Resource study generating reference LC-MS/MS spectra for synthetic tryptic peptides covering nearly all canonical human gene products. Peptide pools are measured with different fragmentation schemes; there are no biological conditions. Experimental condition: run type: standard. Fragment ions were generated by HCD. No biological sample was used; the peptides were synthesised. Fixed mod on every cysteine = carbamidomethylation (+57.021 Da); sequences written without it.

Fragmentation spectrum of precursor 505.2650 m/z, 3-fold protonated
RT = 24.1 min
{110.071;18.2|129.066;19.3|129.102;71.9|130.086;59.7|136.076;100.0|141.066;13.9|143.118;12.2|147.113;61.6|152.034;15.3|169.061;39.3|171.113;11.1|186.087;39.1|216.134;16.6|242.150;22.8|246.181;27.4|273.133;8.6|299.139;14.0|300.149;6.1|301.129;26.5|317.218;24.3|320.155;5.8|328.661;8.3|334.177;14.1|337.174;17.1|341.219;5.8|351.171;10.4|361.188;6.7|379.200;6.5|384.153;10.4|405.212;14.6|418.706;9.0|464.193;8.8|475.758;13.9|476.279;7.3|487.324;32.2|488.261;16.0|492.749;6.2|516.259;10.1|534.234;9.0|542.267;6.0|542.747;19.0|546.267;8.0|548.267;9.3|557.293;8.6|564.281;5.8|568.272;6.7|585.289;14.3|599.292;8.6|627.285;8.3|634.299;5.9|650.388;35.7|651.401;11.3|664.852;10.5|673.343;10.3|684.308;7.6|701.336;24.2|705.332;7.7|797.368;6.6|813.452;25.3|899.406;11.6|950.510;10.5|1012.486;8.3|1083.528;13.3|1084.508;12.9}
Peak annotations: 147.113 is y_1+; 246.181 is y_2+; 317.218 is y_3+; 487.324 is y_5+; 650.388 is y_6+; 813.452 is y_7+; 950.510 is y_8+; 475.758 is y_8++; 557.293 is y_9++; 664.852 is y_11++; 186.087 is b_2+; 564.281 is b_5+; 701.336 is b_6+; 351.171 is b_6++; 542.747 is b_9++; 599.292 is b_10++; 129.102 is y_1-H2O+; 130.086 is y_1-NH3+; 169.061 is b_2-NH3+; 546.267 is b_5-H2O+; 684.308 is b_6-NH3+; 534.234 is b_9-NH3++; 673.343 is a_6+; 143.118 is int GI-CO; 171.113 is int GI; 216.134 is int SK; 242.150 is int GIA; 273.133 is int YH-CO; 301.129 is int YH; 334.177 is int YGI; 341.219 is int GIAV; 361.188 is int SKY-H2O; 379.200 is int SKY; 384.153 is int YYG; 405.212 is int YGIA; 464.193 is int YHY; 516.259 is int SKYH; 110.071 is immonium H; 136.076 is immonium Y
Rank 1: GQSKYHYYGIAVK 0.99
Calculated monoisotopic mass: 1512.7725 Da; Error: +0.4 ppm; Bonds covered: 10 of 12; Precursor neutral mass: 1512.773 Da